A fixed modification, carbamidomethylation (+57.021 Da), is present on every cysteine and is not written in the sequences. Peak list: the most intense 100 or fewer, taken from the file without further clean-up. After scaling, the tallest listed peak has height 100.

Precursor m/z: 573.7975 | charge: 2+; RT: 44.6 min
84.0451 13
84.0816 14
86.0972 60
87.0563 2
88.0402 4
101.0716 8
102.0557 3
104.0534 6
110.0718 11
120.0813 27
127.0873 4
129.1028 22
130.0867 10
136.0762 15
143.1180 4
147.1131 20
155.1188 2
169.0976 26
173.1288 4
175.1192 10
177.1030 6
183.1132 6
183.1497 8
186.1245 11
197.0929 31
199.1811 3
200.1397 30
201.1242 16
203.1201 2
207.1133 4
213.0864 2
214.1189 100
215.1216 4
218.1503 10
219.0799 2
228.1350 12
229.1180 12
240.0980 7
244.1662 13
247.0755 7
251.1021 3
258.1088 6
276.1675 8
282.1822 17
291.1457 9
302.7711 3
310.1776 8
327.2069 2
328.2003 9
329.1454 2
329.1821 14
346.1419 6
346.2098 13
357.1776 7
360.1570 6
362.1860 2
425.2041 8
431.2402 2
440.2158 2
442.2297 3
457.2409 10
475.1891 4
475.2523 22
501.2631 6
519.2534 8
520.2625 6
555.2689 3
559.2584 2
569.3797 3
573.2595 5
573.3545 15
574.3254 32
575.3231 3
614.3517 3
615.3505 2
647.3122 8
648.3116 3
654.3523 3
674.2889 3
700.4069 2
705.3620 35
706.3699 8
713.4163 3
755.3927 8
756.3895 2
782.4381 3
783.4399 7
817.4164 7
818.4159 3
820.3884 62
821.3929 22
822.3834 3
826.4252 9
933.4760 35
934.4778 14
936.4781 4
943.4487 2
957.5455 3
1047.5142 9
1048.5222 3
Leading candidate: VNIDMVEQAK, 99%
Chemical formula: C48H83N13O17S
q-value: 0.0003
Precursor neutral mass: 1145.580 Da
Order not shown by the fragments: M5-V6
Marked peaks: [(84.0451, "Imm-E-H2O"), (84.0816, "Imm-K-NH3"), (86.0972, "Imm-L/I"), (87.0563, "Imm-N"), (88.0402, "Imm-D"), (101.0716, "Imm-Q"), (102.0557, "Imm-E"), (104.0534, "Imm-M"), (129.1028, "y1-H2O"), (130.0867, "y1-NH3"), (147.1131, "y1"), (186.1245, "a2"), (197.0929, "b2-NH3"), (200.1397, "y2-H2O"), (201.1242, "y2-NH3"), (214.1189, "b2"), (215.1216, "b2 isotope"), (218.1503, "y2"), (219.0799, "int DM-CO"), (228.1350, "int NI"), (229.1180, "int ID"), (240.0980, "int EQ-H2O"), (247.0755, "int DM"), (258.1088, "int EQ"), (310.1776, "b3-NH3"), (327.2069, "b3"), (328.2003, "y3-H2O"), (329.1454, "int EQA"), (329.1821, "y3-NH3"), (346.1419, "int DMV"), (346.2098, "y3"), (357.1776, "int VEQ"), (360.1570, "int IDM"), (425.2041, "b4-NH3"), (442.2297, "b4"), (457.2409, "y4-H2O"), (475.1891, "int DMVE"), (475.2523, "y4"), (705.3620, "y6"), (706.3699, "y6 isotope"), (820.3884, "y7"), (821.3929, "y7 isotope"), (933.4760, "y8"), (934.4778, "y8 isotope"), (1047.5142, "y9"), (1048.5222, "y9 isotope")]

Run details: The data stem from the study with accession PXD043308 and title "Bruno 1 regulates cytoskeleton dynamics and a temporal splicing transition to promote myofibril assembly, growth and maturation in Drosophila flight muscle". This one is from Drosophila melanogaster. Recorded for this sample: material: flight muscle. Digestion protease: trypsin. MS/MS on Q Exactive HF, fragmentation by HCD.